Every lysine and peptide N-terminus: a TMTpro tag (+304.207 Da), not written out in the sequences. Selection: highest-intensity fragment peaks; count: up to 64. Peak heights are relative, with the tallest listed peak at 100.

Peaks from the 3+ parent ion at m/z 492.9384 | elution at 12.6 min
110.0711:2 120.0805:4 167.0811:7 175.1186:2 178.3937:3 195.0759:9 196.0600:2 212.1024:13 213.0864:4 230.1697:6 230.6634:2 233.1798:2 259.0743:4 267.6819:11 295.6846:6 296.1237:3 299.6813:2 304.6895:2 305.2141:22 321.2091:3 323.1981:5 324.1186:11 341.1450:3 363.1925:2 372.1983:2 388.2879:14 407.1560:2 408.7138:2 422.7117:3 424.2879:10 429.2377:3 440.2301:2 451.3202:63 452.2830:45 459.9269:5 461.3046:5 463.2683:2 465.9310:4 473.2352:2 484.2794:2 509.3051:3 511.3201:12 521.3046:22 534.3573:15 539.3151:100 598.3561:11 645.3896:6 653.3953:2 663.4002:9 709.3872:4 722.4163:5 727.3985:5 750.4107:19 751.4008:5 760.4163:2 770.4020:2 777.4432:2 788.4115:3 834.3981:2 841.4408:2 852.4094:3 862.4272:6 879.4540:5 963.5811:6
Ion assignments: {"451.3202": "y1 +K", "598.3561": "y2 +M[+15.9949]", "299.6813": "y2++", "727.3985": "y3 +E", "841.4408": "y4 +N", "452.2830": "b1 +F", "539.3151": "b2 +S", "750.4107": "b4 +PN", "879.4540": "b5 +E", "534.3573": "y2-CH4SO", "267.6819": "y2-CH4SO++", "663.4002": "y3-CH4SO", "709.3872": "y3-H2O", "777.4432": "y4-CH4SO", "521.3046": "b2-H2O", "862.4272": "b5-NH3", "424.2879": "a1", "511.3201": "a2", "722.4163": "a4", "212.1024": "internal PN", "341.1450": "internal PNE", "120.0805": "imm F", "305.2141": "whole tag"}
Top hit: FSPNEM[+15.9949]K 99%
Modifications: oxidation on M6; Chemical formula: C53[13C]14H107N11[15N]4O19S; Monoisotopic mass: 1475.7939 Da; Precursor error: -0.4 ppm; Bond coverage: 6 of 6; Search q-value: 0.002; Source protein: mRNA stability protein IGO1 (IGO1, P53897); Organism: Saccharomyces cerevisiae

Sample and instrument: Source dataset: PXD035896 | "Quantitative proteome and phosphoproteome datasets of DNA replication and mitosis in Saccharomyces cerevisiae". Sampled organism(s): Saccharomyces cerevisiae. Recorded for this sample: strain: W303; material: cells; genotype: wild type; medium: YEPD (yeast extract, peptone, glucose); method: TMT isobaric labelling. Digestion of the proteins employed trypsin. Precursors were fragmented using HCD.